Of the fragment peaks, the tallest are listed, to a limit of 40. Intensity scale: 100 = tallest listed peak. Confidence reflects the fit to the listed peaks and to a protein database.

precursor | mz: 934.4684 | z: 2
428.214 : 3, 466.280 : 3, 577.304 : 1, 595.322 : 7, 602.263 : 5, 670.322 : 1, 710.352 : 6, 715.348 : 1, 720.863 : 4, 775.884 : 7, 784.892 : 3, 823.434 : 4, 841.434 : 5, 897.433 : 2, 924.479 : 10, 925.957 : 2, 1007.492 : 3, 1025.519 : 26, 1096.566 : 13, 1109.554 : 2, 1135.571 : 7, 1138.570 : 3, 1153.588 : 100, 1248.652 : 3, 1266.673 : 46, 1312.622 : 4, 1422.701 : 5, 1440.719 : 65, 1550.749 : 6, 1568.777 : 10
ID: GELQC[Propionamide]IGATTLDEYRK, 0.45 or GELQC[Propionamide]IGATTIDEYRK, 0.45
Neutral mass: 1866.922 Da
Assigned peaks under the best match: 1153.59 is y10; 1440.72 is y12; 1266.67 is y11; 1025.52 is y8; 1096.57 is y9; 1568.78 is y13; 924.48 is y7; 775.88 is y13-H2O²⁺; 1135.57 is y10-H2O; 595.32 is y4; 710.35 is y5; 602.26 is b5; 841.43 is y14²⁺; 1422.70 is y12-H2O; 720.86 is y12²⁺; 823.43 is y6; 466.28 is y3; 428.21 is b4; 1248.65 is y11-H2O; 784.89 is y13²⁺; 925.96 is p-NH3²⁺; 715.35 is b6; 577.30 is y10²⁺

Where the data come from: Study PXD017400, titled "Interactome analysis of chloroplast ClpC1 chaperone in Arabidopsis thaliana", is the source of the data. The sample analysed here came from Arabidopsis thaliana. Sample details: material: rosette leaf, StrepTactin affinity eluate. The sample was digested using trypsin. Analysis was carried out on Q Exactive.